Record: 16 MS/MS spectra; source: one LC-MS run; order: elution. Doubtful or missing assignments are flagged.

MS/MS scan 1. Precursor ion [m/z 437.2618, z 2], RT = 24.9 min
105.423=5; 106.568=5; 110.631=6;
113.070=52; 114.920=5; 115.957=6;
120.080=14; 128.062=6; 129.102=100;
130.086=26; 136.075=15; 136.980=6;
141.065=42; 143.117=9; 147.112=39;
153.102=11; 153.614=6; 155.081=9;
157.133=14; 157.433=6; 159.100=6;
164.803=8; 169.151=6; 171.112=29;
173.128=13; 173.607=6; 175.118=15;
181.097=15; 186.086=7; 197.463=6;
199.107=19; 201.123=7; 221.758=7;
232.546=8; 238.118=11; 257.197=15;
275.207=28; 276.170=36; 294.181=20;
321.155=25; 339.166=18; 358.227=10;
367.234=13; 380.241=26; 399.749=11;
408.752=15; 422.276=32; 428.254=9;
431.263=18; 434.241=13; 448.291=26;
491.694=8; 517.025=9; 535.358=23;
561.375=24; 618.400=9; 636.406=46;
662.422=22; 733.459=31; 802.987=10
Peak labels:
y1+ +K 147.112
y2+ +K 275.207
y3+ +F 422.276
y4+ +L 535.358
y5+ +T 636.406
y6+ +P 733.459
y6++ 367.234
b2+ +(+26)-GG 141.065
b3+ +P 238.118
b4+ +T 339.166
y1-H2O+ 129.102
y1-NH3+ 130.086
y2-H2O+ 257.197
y5-H2O+ 618.400
y6-H2O++ 358.227
b4-H2O+ 321.155
b5-H2O+ 434.241
a2+ 113.070
parent-H2O++ 428.254
int GP 155.081
int PT-CO 171.112
int PT-H2O 181.097
int PT 199.107
int FK 276.170
immonium F 120.080
Possible sequences:
* (+26)-GGPTLFKK (prob. 90%)
Precursor error: -3.4 ppm
Residues whose order the peaks leave open: G1-G2

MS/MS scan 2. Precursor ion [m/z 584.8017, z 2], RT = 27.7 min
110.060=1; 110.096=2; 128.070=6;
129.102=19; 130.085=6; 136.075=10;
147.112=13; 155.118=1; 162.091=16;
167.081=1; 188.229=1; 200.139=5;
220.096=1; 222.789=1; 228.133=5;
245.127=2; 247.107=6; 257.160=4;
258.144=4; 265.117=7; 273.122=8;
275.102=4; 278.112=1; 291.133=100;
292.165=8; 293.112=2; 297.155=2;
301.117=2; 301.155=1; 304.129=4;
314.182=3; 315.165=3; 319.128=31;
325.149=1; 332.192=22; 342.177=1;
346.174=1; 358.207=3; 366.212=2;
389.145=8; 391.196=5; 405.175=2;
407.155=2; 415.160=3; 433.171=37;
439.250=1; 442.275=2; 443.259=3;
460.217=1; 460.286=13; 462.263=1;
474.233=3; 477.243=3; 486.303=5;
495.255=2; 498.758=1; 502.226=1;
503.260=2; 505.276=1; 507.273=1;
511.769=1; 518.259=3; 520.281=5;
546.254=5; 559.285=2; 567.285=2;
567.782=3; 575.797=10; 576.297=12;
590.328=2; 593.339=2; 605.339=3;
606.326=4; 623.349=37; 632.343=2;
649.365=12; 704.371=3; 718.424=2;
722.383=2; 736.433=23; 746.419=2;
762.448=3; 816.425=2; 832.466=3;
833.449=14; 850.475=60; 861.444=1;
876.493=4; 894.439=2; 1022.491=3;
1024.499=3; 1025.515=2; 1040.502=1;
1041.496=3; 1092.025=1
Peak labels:
y1+ +K 147.112
y3+ +GQ 332.192
y4+ +K 460.286
y5+ +Y 623.349
y6+ +I 736.433
y7+ +N 850.475
y8++ +Y 507.273
b2+ +(+26)-EY 319.128
b3+ +N 433.171
b4+ +I 546.254
b7+ +YKG 894.439
b8+ +Q 1022.491
y1-H2O+ 129.102
y1-NH3+ 130.085
y2-H2O+ 257.160
y2-NH3+ 258.144
y3-H2O+ 314.182
y3-NH3+ 315.165
y4-H2O+ 442.275
y4-NH3+ 443.259
y5-NH3+ 606.326
y7-NH3+ 833.449
y8-NH3++ 498.758
b2-H2O+ 301.117
b3-H2O+ 415.160
a1+ 128.070
a2+ 291.133
a3+ 405.175
a4+ 518.259
parent-H2O++ 575.797
int NI-CO 200.139
int NI 228.133
int YN 278.112
int YK 292.165
int YNI 391.196
int YKGQ 477.243
immonium Y 136.075
parent-H2O++ iso1 576.297
Possible sequences:
* (+26)-EYNIYKGQK (prob. 90%)
Precursor error: -3.1 ppm
Residues whose order the peaks leave open: none

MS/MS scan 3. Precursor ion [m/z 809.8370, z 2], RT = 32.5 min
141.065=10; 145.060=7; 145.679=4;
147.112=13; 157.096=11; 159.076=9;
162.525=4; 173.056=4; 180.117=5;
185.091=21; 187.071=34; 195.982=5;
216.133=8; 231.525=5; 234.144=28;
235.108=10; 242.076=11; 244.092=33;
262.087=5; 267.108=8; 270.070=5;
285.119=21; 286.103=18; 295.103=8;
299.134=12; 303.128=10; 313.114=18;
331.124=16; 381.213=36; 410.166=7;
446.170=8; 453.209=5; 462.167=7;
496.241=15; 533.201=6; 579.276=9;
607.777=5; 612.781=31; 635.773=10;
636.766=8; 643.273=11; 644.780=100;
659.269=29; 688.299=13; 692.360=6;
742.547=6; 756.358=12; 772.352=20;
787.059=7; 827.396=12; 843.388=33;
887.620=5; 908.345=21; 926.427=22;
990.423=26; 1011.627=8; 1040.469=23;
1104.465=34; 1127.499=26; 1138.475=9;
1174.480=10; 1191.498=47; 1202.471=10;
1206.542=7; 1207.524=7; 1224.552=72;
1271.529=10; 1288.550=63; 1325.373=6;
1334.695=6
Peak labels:
y1+ +K 147.112
y2+ +S 234.144
y3+ +F 381.213
y4+ +D 496.241
y5+ +M(diox) 659.269
y6+ +L 772.352
y7+ +A 843.388
y8+ +M(ox) 990.423
y9+ +N 1104.465
y10+ +S 1191.498
y11+ +P 1288.550
y11++ 644.780
y12++ +S 688.299
b2+ +AD 187.071
b3+ +G 244.092
b4+ +S 331.124
y2-H2O+ 216.133
y8-CH4SO+ 926.427
y9-CH4SO+ 1040.469
y10-CH4SO+ 1127.499
y10-NH3+ 1174.480
y11-CH4SO+ 1224.552
y11-NH3+ 1271.529
y11-CH4SO++ 612.781
y11-H2O++ 635.773
b4-H2O+ 313.114
b5-H2O+ 410.166
a2+ 159.076
a4+ 303.128
int GS 145.060
int SP-CO 157.096
int DG 173.056
int SP 185.091
int FS 235.108
int NM(ox) 262.087
int PSN 299.134
int PSNM(ox) 446.170
Possible sequences:
* ADGSPSNM(ox)ALM(diox)DFSK (prob. 90%)
Formula: C65H103N17O27S2
Precursor error: -3.5 ppm
Residues whose order the peaks leave open: A1-D2

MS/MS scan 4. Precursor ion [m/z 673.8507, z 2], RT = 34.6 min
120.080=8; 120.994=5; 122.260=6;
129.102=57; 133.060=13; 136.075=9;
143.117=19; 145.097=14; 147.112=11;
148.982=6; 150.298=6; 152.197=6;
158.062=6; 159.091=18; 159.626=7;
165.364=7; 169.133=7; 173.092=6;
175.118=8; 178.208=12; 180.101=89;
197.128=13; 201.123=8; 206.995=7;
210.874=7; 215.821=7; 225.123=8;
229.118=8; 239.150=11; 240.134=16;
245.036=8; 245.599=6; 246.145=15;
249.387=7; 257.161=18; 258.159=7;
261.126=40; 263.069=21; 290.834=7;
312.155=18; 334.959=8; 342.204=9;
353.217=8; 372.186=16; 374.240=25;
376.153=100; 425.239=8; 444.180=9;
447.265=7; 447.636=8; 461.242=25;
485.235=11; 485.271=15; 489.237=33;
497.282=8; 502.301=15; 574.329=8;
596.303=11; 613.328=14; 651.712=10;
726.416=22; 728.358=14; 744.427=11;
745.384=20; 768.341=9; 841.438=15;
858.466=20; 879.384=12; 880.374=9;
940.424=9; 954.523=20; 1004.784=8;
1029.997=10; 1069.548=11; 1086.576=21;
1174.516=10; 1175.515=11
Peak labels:
y1+ +N 133.060
y2+ +I 246.145
y3+ +K 374.240
y4+ +Q 502.301
y6+ +QD 745.384
y7+ +L 858.466
y9+ +DI 1086.576
b2+ +IM(ox) 261.126
b3+ +D 376.153
b4+ +I 489.237
y2-NH3+ 229.118
y4-NH3+ 485.271
y6-NH3+ 728.358
y7-NH3+ 841.438
y8-NH3+ 954.523
y9-NH3+ 1069.548
b2-CH4SO+ 197.128
b3-CH4SO+ 312.155
b4-CH4SO+ 425.239
a4+ 461.242
int DIL 342.204
int DQK 372.186
int LQDQ 485.235
Possible sequences:
* IM(ox)DILQDQKIN (prob. 99%)
Formula: C57H99N15O20S
Precursor error: -3.2 ppm
Specificity: one end was not made by the enzyme
Residues whose order the peaks leave open: I1-M2, Q6-D7

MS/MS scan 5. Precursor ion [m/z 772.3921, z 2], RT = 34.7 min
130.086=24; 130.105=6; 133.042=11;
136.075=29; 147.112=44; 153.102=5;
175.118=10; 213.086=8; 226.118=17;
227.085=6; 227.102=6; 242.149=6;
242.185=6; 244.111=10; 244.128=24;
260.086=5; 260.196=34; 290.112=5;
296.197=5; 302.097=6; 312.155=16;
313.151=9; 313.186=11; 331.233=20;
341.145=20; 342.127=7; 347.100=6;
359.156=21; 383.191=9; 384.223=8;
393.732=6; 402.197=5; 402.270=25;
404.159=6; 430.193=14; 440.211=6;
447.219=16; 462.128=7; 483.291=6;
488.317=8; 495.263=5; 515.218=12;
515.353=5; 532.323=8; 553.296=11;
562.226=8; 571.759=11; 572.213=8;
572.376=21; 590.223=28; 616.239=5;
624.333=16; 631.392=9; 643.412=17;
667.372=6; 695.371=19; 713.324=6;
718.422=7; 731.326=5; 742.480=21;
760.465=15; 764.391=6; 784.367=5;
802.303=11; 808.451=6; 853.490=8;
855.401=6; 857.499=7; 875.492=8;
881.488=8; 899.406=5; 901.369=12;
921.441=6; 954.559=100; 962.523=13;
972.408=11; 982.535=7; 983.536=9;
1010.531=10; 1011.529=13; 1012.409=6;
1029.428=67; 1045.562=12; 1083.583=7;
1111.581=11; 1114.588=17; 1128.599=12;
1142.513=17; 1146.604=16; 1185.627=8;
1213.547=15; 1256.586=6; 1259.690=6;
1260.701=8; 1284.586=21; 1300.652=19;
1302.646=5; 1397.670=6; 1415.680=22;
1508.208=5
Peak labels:
y1+ +K 147.112
y2+ +L 260.196
y3+ +A 331.233
y4+ +A 402.270
y5+ +L 515.353
y6+ +G 572.376
y7+ +A 643.412
y8+ +V 742.480
y9+ +D 857.499
y10+ +P 954.559
y11+ +C(cam) 1114.588
y12+ +A 1185.627
y13+ +D 1300.652
y14+ +D 1415.680
b2+ +KD 244.128
b3+ +D 359.156
b4+ +A 430.193
b5+ +C(cam) 590.223
b7+ +PD 802.303
b8+ +V 901.369
b9+ +A 972.408
b10+ +G 1029.428
b10++ 515.218
b11+ +L 1142.513
b11++ 571.759
b12+ +A 1213.547
b13+ +A 1284.586
b14+ +L 1397.670
y1-NH3+ 130.086
y2-H2O+ 242.185
b2-H2O+ 226.118
b2-NH3+ 227.102
b3-H2O+ 341.145
b3-NH3+ 342.127
b5-H2O+ 572.213
b10-NH3+ 1012.409
a4+ 402.197
a5+ 562.226
a13+ 1256.586
int PD 213.086
int AGL 242.149
int DDA 302.097
int PDV 312.155
int AGLA 313.186
int DAC(cam) 347.100
int PDVA 383.191
int PDVAG 440.211
int DDAC(cam) 462.128
int PDVAGL 553.296
immonium C(cam) 133.042
Possible sequences:
* KDDAC(cam)PDVAGLAALK (prob. 99%)
Formula: C65H110N18O23S
Precursor error: -1.0 ppm
Specificity: one end was not made by the enzyme
Residues whose order the peaks leave open: none

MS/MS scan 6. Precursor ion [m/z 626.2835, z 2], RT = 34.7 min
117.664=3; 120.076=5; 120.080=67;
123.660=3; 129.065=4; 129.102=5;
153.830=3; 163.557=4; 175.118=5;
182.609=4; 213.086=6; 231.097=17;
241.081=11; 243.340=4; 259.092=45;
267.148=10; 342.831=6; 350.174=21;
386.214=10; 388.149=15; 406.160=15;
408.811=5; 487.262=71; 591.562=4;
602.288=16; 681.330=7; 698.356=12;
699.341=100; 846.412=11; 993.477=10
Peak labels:
y1+ +R 175.118
y3+ +PN 386.214
y4+ +T 487.262
y5+ +N(deam) 602.288
y6+ +P 699.341
y6++ 350.174
y7+ +F 846.412
y8+ +F 993.477
b2+ +EE 259.092
b3+ +F 406.160
y6-H2O+ 681.330
b2-H2O+ 241.081
b3-H2O+ 388.149
a2+ 231.097
int PN(deam) 213.086
immonium F 120.080
Possible sequences:
* EEFFPN(deam)TPNR (prob. 99%)
Formula: C56H78N14O19
Precursor error: -3.4 ppm
Residues whose order the peaks leave open: P8-N9

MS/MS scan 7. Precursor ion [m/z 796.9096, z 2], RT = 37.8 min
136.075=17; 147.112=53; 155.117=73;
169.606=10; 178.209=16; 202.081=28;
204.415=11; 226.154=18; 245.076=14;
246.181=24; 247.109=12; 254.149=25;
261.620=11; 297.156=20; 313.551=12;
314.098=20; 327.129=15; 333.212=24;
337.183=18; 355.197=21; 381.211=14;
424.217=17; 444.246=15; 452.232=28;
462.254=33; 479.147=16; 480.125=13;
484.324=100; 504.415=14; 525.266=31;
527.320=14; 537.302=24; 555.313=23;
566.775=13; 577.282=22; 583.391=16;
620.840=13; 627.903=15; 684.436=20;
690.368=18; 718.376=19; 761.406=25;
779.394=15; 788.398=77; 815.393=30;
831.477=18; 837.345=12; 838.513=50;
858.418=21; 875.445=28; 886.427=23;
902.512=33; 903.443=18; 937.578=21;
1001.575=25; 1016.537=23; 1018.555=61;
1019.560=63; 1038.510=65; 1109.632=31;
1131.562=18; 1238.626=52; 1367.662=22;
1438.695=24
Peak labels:
y1+ +K 147.112
y2+ +V 246.181
y3+ +S 333.212
y4+ +E 462.254
y5+ +D 577.282
y6+ +L 690.368
y7+ +A 761.406
y7++ 381.211
y8+ +N 875.445
y9+ +Y 1038.510
y11+ +SL 1238.626
y12+ +E 1367.662
y13+ +A 1438.695
b1+ +(+26)-K 155.117
b2+ +A 226.154
b3+ +E 355.197
b5+ +SL 555.313
b6+ +Y 718.376
b8+ +NA 903.443
b8++ 452.232
b9+ +L 1016.537
b10+ +D 1131.562
y4-H2O+ 444.246
y8-NH3+ 858.418
b3-H2O+ 337.183
b4-H2O+ 424.217
b5-H2O+ 537.302
b7-NH3+ 815.393
b8-NH3+ 886.427
a5+ 527.320
parent-NH3++ 788.398
int DE 245.076
immonium Y 136.075
Possible sequences:
* (+26)-KAESLYNALDESVK (prob. 90%)
Precursor error: -3.0 ppm
Residues whose order the peaks leave open: S4-L5

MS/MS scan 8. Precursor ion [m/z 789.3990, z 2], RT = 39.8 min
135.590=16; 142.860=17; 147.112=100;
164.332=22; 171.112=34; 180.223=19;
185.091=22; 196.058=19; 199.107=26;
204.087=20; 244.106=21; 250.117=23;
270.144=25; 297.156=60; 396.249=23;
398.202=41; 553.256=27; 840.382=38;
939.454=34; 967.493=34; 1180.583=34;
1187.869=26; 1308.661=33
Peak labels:
y1+ +K 147.112
y6+ 840.382
y7+ +V 939.454
y10+ +QLQ 1308.661
b2+ +TP 199.107
b3+ +A 270.144
b4+ +Q 398.202
a2+ 171.112
int PAQ 297.156
Possible sequences:
* TPAQLQVNDFVW(diox)K (prob. 85%)
* none of these (prob. 15%)
Formula: C72H108N18O22
Precursor error: -3.2 ppm
Residues whose order the peaks leave open: T1-P2, L5-Q6, N8-W12

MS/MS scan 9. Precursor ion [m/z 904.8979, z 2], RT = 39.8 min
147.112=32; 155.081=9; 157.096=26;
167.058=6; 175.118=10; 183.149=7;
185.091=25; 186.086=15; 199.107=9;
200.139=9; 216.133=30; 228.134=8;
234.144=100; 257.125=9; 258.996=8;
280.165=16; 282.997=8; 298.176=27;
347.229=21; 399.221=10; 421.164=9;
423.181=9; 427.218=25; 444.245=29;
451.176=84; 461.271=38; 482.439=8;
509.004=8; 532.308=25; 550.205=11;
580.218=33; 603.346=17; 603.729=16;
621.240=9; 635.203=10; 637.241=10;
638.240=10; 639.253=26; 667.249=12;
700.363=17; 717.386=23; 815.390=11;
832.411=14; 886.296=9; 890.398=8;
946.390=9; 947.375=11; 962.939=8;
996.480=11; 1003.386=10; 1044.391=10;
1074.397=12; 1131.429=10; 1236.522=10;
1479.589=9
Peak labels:
y1+ +K 147.112
y2+ +S 234.144
y3+ +L 347.229
y4+ +N 461.271
y5+ +A 532.308
y6+ +A 603.346
y7+ +N 717.386
y8+ +D 832.411
b2+ +SP 185.091
b3+ +I 298.176
b4+ +E(al) 451.176
b5+ +E 580.218
b6+ +S 667.249
y2-H2O+ 216.133
y4-NH3+ 444.245
y7-NH3+ 700.363
y8-NH3+ 815.390
b3-H2O+ 280.165
b9-H2O+ 1074.397
a2+ 157.096
a4+ 423.181
a6+ 639.253
int NA 186.086
int NL-CO 200.139
int NL 228.134
int NAA 257.125
Possible sequences:
* SPIEESFYDNAANLSK plus an aluminium ion in place of three protons (+23.958 Da), site not determined (prob. 90%)

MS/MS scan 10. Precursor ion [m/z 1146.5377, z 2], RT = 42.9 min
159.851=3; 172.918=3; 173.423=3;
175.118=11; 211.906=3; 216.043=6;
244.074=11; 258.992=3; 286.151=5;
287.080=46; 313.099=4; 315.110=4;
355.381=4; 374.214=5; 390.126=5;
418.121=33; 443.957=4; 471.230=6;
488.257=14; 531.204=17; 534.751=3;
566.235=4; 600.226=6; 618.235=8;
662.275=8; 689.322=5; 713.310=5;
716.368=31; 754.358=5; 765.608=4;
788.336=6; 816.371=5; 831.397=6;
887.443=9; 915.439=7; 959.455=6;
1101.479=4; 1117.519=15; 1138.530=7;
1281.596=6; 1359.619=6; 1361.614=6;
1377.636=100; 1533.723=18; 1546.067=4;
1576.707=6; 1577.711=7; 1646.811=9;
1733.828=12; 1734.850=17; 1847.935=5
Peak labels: none made
Possible sequences: no confident match

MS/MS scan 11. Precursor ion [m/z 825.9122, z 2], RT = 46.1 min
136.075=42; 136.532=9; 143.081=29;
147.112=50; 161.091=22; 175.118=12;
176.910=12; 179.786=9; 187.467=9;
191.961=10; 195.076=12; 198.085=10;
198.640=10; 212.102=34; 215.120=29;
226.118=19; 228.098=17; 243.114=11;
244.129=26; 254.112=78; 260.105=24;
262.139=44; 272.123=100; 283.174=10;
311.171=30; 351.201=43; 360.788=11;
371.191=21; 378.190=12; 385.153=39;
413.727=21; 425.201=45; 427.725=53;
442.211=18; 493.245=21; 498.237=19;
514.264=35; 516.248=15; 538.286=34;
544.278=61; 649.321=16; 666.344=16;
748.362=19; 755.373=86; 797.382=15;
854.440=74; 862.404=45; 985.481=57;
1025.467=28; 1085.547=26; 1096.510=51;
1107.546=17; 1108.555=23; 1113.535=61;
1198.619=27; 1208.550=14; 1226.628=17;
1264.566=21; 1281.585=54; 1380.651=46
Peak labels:
y1+ +K 147.112
y2+ +D 262.139
y3+ +Y 425.201
y4+ +L 538.286
y5+ +Q 666.344
y6+ +M 797.382
y9+ +PNV 1107.546
b5+ 544.278
b7+ +PN 755.373
b8+ +V 854.440
b9+ +M 985.481
b10+ +Q 1113.535
b11+ +L 1226.628
y2-H2O+ 244.129
y5-NH3+ 649.321
b2-H2O+ 243.114
b10-NH3+ 1096.510
a10+ 1085.547
int PNV 311.171
int PNVM 442.211
immonium Y 136.075
Possible sequences:
* M(ox)IS(-h2o)TLPNVMQLYDK (prob. 50%)
* M(ox)IST(-h2o)LPNVMQLYDK (prob. 30%)
* none of these (prob. 20%)
Positional isomers that this scan does not fully resolve.

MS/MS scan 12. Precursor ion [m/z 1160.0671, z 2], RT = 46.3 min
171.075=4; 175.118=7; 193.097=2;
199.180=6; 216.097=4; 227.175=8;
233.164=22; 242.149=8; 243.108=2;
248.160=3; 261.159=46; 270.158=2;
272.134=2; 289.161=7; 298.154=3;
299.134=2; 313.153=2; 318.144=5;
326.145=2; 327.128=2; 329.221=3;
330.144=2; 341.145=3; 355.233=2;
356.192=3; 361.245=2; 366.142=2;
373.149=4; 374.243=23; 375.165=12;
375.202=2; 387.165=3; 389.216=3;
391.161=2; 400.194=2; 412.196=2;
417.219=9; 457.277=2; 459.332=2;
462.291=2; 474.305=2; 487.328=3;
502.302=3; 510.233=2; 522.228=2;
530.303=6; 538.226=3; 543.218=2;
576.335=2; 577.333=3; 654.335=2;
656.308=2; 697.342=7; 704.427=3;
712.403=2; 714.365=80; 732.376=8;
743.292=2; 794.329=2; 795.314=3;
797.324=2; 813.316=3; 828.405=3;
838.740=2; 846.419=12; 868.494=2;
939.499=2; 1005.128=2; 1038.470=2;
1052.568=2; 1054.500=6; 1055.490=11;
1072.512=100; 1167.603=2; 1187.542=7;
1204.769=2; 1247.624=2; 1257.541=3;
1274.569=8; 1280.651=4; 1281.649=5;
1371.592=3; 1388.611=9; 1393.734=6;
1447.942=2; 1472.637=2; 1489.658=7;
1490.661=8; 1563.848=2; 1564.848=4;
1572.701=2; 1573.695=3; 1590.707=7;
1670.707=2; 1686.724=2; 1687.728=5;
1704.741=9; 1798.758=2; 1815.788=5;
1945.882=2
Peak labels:
y1+ +R 175.118
y2+ +N 289.161
y3+ +Q 417.219
y4+ +L 530.303
y5+ +W(ox) 732.376
y6+ +N 846.419
y8+ +PE 1072.512
y9+ +D 1187.542
y10+ +S 1274.569
y11+ +N 1388.611
y12+ +T 1489.658
y13+ +T 1590.707
y14+ +N 1704.741
y16+ +LQ 1945.882
b2+ +FL 261.159
b3+ +I 374.243
b4+ +L 487.328
b11+ 1247.624
y2-NH3+ 272.134
y3-NH3+ 400.194
y8-H2O+ 1054.500
y8-NH3+ 1055.490
y10-NH3+ 1257.541
y11-NH3+ 1371.592
y12-NH3+ 1472.637
y13-H2O+ 1572.701
y13-NH3+ 1573.695
y14-NH3+ 1687.728
y15-NH3+ 1815.788
b6-NH3+ 712.403
a2+ 233.164
a4+ 459.332
int LI-CO 199.180
int NT 216.097
int LI 227.175
int LQ 242.149
int QN 243.108
int PEN 341.145
int ILQ 355.233
int LQN 356.192
int PENW(ox) 543.218
y12+ iso1 1490.661
Possible sequences:
* FLILQNTTNSDPENW(ox)LQNR (prob. 90%)
Formula: C101H155N29O34
Precursor error: -4.1 ppm
Residues whose order the peaks leave open: F1-L2, P12-E13

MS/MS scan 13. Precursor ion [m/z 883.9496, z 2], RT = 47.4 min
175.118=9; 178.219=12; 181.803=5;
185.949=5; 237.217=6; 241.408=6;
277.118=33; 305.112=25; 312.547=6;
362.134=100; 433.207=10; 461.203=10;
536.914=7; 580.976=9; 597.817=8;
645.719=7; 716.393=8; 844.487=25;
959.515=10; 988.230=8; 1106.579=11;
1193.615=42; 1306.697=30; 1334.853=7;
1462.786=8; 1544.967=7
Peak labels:
y1+ +R 175.118
y6+ 716.393
y7+ +K 844.487
y8+ +D 959.515
y9+ +F 1106.579
y10+ +S 1193.615
y11+ +I 1306.697
y13+ +GV 1462.786
b2+ +(+26)-DY 305.112
b3+ +G 362.134
b4+ +V 461.203
a2+ 277.118
a4+ 433.207
Possible sequences:
* (+26)-DYGVISFDKGEEIIR (prob. 85%)
* none of these (prob. 15%)
Precursor error: -2.3 ppm
Residues whose order the peaks leave open: D1-Y2, G10-I14

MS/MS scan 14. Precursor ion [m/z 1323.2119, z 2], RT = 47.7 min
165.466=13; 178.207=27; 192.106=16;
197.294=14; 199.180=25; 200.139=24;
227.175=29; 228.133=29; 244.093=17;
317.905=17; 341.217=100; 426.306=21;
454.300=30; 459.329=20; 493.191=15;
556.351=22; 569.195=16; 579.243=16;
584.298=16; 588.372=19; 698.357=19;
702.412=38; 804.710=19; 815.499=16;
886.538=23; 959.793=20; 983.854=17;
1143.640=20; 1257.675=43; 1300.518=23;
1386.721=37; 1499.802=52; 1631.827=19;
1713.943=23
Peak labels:
y4+ 459.329
y5+ +E 588.372
y6+ +N 702.412
y7+ +I 815.499
y8+ +A 886.538
y10+ +QE 1143.640
y11+ +N 1257.675
y12+ +E 1386.721
y13+ +L 1499.802
y15+ +TI 1713.943
b2+ +LL 227.175
b3+ +N 341.217
b4+ +L 454.300
y2-H2O+ 200.139
a2+ 199.180
a4+ 426.306
int LN 228.133
int NE 244.093
Possible sequences:
* LLNLFSNETILENQEAINELKAK as its M+1 isotope (prob. 99%)
Formula: C117H194N30O39
Residues whose order the peaks leave open: F5-E8, T9-I10, Q14-E15, L20-K23

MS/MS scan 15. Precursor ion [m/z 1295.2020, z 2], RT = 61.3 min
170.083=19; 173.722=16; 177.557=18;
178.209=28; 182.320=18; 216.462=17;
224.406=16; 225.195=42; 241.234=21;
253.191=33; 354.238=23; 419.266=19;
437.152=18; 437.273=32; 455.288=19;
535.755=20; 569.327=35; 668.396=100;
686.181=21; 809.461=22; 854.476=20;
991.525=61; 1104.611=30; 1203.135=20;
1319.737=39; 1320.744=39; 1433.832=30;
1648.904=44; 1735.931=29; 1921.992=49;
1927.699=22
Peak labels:
y9+ 991.525
y10+ +L 1104.611
y12+ +SK 1319.737
y15+ +SEL 1648.904
y16+ +S 1735.931
y17+ +W 1921.992
b2+ +(+26)-IL 253.191
b3+ +T 354.238
b4+ +T 455.288
b5+ +N 569.327
b6+ +V 668.396
b7+ +W 854.476
b4-H2O+ 437.273
a2+ 225.195
y12+ iso1 1320.744
Possible sequences:
* (+26)-ILTTNVWSSELSKLTANAFLAQR (prob. 40%)
* none of these (prob. 60%)

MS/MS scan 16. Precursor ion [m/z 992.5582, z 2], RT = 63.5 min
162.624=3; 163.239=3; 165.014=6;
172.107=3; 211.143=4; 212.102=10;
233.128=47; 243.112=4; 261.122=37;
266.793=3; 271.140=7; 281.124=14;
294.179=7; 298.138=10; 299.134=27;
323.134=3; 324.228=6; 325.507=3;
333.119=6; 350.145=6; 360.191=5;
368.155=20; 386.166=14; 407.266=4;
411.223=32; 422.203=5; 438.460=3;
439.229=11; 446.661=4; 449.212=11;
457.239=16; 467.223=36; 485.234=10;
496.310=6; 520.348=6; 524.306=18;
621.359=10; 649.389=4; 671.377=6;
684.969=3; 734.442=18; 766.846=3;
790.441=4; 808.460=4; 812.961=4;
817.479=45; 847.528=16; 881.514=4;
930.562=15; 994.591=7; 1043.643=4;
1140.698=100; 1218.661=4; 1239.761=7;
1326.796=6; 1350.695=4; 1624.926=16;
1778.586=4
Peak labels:
y2+ +FK 294.179
y3+ +I 407.266
y4+ +L 520.348
y5+ +E 649.389
y7+ +PA 817.479
y8+ +L 930.562
y9+ +I 1043.643
y10+ +P 1140.698
y11+ +V 1239.761
y12+ +S 1326.796
y16+ 1624.926
y16++ 812.961
b2+ +(ac)-AF 261.122
b3+ +V 360.191
b4+ +P 457.239
b2-H2O+ 243.112
b4-H2O+ 439.229
a2+ 233.128
int PI 211.143
int PGG 212.102
int PAE 298.138
int PGGS 299.134
int PIL 324.228
int PGGSS 386.166
int LPAE 411.223
int PGGSSV 485.234
int PAELI 524.306
int PILPAE 621.359
int PAELIF 671.377
Possible sequences:
* (ac)-AFVPGGSSVPILPAELIFK (prob. 90%)
Formula: C96H150N20O25
Precursor error: -3.2 ppm
Residues whose order the peaks leave open: A1-F2, G5-S7, P13-A14, F18-K19

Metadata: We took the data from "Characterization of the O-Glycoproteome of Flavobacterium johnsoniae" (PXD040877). Species of origin: Flavobacterium johnsoniae UW101. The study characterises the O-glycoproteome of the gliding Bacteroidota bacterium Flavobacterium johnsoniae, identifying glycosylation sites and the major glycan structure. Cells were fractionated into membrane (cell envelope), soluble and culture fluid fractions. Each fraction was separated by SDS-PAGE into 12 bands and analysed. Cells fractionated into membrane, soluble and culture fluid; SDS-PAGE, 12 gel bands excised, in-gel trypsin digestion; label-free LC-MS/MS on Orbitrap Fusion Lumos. Conditions of this sample: strain: UW101; extract: SDS-PAGE gel bands, trypsin digest. Digestion of the proteins employed trypsin. Measured on Orbitrap Fusion Lumos.